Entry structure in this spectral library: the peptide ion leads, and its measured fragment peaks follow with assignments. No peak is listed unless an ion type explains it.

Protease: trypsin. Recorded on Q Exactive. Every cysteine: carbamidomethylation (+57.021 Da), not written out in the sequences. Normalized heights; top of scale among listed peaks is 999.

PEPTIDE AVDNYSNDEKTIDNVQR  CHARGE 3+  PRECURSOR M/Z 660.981
143.12; 999 [a2] / 631.32; 291 [y5] / 171.11; 290 [b2] / 230.08; 252 [internal DN] / 175.12; 207 [y1] / 516.29; 185 [y4] / 845.45; 159 [y7] / 136.08; 133 [imm Y] / 744.40; 50 [y6] / 286.14; 49 [b3] /
303.18; 47 [y2] / 1418.68; 44 [y12] / 905.92; 37 [y15(2+)] / 258.14; 35 [a3] / 202.08; 35 [internal SN] / 286.15; 33 [y2-NH3]
Certainty: 98%